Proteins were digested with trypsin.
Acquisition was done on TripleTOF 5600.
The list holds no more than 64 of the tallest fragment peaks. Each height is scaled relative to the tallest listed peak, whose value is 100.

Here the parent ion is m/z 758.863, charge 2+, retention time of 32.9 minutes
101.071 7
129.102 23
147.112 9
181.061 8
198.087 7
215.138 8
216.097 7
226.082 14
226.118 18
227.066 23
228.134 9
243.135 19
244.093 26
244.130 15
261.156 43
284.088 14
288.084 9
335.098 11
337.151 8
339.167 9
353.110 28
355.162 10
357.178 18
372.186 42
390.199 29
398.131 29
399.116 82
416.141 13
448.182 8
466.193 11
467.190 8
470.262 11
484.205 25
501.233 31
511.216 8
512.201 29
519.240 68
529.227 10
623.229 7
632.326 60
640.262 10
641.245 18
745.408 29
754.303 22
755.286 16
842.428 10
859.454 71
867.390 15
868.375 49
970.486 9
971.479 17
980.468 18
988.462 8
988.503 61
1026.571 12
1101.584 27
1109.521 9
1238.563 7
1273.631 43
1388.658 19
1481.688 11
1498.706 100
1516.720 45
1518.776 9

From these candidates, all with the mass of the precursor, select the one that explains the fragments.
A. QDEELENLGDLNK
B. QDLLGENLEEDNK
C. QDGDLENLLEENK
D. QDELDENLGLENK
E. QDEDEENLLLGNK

The answer is QDGDLENLLEENK, option C.

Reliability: 99%
Marked peaks:
- y_1, 147.112
- y_2, 261.156
- y_3, 390.199
- y_4, 519.240
- y_5, 632.326
- y_6, 745.408
- y_7, 859.454
- y_8, 988.503
- y_9, 1101.584
- y_11, 1273.631
- y_12, 1388.658
- b_2, 244.093
- b_4, 416.141
- b_5, 529.227
- y_1-H2O, 129.102
- y_2-NH3, 244.130
- y_3-H2O, 372.186
- y_4-H2O, 501.233
- y_7-NH3, 842.428
- y_8-H2O, 970.486
- y_8-NH3, 971.479
- b_2-H2O, 226.082
- b_2-NH3, 227.066
- b_3-NH3, 284.088
- b_4-H2O, 398.131
- b_4-NH3, 399.116
- b_5-H2O, 511.216
- b_5-NH3, 512.201
- b_6-H2O, 640.262
- b_6-NH3, 641.245
- b_7-H2O, 754.303
- b_7-NH3, 755.286
- b_8-H2O, 867.390
- b_8-NH3, 868.375
- b_9-H2O, 980.468
- b_10-H2O, 1109.521
- b_11-H2O, 1238.563
- a_1, 101.071
- a_2, 216.097
- precursor, 1516.720
- int(LE-CO), 215.138
- int(NL), 228.134
- int(LE), 243.135
- int(DGD), 288.084
- int(LEN-H2O), 339.167
- int(LEN), 357.178
- int(LENL), 470.262